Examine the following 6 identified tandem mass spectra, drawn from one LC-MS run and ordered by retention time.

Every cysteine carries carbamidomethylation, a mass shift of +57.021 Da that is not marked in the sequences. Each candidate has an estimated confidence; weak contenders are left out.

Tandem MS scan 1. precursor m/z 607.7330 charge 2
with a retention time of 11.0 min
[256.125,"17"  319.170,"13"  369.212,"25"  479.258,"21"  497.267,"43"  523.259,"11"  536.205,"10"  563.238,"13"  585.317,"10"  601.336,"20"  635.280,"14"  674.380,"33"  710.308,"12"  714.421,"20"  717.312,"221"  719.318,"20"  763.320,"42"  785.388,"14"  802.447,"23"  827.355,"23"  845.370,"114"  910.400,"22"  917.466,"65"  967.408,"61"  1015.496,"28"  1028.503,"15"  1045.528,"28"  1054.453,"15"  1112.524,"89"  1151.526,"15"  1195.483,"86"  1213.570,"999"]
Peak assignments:
* 967.408 = y9
* 763.320 = y7
* 910.400 = y8
* 1054.453 = y10
* 563.238 = y5
Putative IDs:
1. CSGFEATDDGR 0.90
Bond coverage: 5 of 10
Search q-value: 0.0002
Protein: Zn(2)-C6 fungal-type domain-containing protein (PDIGIT_LOCUS12440, A0A9W4UR61)
Organism: Periconia digitata

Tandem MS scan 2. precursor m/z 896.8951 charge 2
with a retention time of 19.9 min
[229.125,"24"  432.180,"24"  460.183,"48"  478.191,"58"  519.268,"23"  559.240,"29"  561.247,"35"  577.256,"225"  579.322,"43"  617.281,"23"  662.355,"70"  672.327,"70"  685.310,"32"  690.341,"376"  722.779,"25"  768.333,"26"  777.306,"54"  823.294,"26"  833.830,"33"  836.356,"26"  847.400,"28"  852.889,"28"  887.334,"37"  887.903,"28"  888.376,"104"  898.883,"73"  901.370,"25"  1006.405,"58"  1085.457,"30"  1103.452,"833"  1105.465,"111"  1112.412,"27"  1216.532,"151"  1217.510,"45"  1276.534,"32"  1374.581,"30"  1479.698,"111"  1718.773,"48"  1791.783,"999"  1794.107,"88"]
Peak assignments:
* 1103.452 = y9
* 690.341 = b6
* 577.256 = b5
* 1216.532 = y10
* 888.376 = precursor-NH3++
* 672.327 = b6-H2O
* 1006.405 = y8
* 478.191 = b4
* 460.183 = b4-H2O
* 1085.457 = y9-H2O
* 559.240 = b5-H2O
* 887.903 = precursor-H2O++
Putative IDs:
1. EGQYVLPNDETEQDR 0.90
Bond coverage: 4 of 14
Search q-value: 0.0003
Protein: Methyltransferase (PDIGIT_LOCUS8645, A0A9W4UIN3)
Organism: Periconia digitata

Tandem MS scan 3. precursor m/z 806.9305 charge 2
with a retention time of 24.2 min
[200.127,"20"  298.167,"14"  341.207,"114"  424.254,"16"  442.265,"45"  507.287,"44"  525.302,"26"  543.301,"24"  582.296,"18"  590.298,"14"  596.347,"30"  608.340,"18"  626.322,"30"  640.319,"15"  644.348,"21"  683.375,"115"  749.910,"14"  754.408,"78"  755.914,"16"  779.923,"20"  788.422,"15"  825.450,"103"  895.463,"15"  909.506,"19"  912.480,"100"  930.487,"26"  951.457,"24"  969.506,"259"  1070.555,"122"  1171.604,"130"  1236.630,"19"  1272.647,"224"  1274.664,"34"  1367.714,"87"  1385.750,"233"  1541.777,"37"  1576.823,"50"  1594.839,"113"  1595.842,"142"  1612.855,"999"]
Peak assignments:
* 1612.855 = precursor
* 969.506 = y11
* 1385.750 = y15
* 1272.647 = y14
* 1171.604 = y13
* 1070.555 = y12
* 683.375 = y7
* 825.450 = y9
* 912.480 = y10
* 1367.714 = y15-H2O
* 754.408 = y8
* 442.265 = b4
* 596.347 = y6
* 930.487 = b10
* 525.302 = b5-H2O
* 543.301 = b5
* 644.348 = b6
* 424.254 = b4-H2O
* 895.463 = y10-NH3
* 788.422 = b8
* 749.910 = y16++
Putative IDs:
1. NLLTTTGSAASAAIGHK 0.99
Bond coverage: 11 of 16
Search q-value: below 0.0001
Protein: Senescence domain-containing protein (PDIGIT_LOCUS12817, A0A9W4UPU6)
Organism: Periconia digitata

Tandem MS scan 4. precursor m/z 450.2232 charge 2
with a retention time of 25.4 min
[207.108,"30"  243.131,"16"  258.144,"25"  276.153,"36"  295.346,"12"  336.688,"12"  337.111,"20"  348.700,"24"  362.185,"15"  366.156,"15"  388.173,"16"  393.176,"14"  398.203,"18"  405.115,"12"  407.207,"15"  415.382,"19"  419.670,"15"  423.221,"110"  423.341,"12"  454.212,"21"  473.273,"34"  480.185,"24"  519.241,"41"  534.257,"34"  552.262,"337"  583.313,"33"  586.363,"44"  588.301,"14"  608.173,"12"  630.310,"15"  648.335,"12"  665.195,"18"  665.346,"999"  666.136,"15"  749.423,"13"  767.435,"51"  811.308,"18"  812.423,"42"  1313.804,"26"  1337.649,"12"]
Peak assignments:
* 665.346 = y5
* 552.262 = y4
* 423.221 = y3
* 519.241 = int. IEFE
* 276.153 = y2
* 534.257 = y4-H2O
* 258.144 = y2-H2O
* 243.131 = int. IE
Putative IDs:
1. SFIEFEK 0.99
Bond coverage: 4 of 6
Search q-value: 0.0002
Protein: AMP-dependent synthetase/ligase domain-containing protein (PDIGIT_LOCUS10253, A0A9W4XQP1)
Organism: Periconia digitata

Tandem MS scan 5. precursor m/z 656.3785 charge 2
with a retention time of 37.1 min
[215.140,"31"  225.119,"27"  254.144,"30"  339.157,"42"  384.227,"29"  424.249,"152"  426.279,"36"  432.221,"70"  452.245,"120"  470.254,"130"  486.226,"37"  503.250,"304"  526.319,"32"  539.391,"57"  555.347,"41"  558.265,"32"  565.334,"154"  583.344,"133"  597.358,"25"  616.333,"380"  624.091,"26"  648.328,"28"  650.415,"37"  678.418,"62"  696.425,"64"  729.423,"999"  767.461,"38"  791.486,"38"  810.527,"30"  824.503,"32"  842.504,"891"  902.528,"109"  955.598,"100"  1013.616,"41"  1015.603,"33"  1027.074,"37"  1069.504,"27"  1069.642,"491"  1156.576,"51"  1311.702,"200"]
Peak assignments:
* 729.423 = y6
* 842.504 = y7
* 1069.642 = y10
* 616.333 = y5
* 503.250 = y4
* 565.334 = b6-H2O
* 583.344 = b6
* 470.254 = b5
* 452.245 = b5-H2O
* 955.598 = y8
* 432.221 = y3
* 696.425 = b7
* 678.418 = b7-H2O
* 555.347 = a6
* 486.226 = y4-NH3
* 526.319 = y10-H2O++
* 824.503 = y7-H2O
* 215.140 = a2
* 225.119 = b2-H2O
Putative IDs:
1. ELGGLLLLAQER 0.99
Bond coverage: 7 of 11
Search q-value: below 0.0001
Protein: Uncharacterized protein (PDIGIT_LOCUS7651, A0A9W4UER5)
Organism: Periconia digitata

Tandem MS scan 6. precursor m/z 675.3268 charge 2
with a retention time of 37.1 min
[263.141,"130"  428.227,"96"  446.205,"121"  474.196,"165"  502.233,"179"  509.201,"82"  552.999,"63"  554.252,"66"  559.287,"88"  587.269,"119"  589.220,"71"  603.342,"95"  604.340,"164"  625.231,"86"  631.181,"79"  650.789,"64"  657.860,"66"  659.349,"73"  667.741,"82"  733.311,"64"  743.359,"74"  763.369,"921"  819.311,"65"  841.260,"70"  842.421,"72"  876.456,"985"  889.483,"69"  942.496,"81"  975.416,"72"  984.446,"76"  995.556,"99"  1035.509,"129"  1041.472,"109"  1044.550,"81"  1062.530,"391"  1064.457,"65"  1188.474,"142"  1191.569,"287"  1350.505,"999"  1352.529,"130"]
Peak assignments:
* 876.456 = y7
* 763.369 = y6
* 1062.530 = y8
* 1191.569 = y9
* 474.196 = b4
* 603.342 = y5
* 975.416 = b8
Putative IDs:
1. SAEWICDILSR 0.99
Bond coverage: 6 of 10
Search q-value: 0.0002
Protein: Uncharacterized protein (PDIGIT_LOCUS15656, A0A9W4UVX1)
Organism: Periconia digitata

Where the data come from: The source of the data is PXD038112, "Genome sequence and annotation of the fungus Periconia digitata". The biological material was derived from Periconia digitata. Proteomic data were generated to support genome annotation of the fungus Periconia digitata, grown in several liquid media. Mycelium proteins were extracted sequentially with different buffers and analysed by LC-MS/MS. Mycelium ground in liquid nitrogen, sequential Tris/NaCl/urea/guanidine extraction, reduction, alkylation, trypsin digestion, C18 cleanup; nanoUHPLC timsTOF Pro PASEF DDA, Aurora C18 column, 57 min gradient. Protease for the digest: trypsin. Run on timsTOF Pro.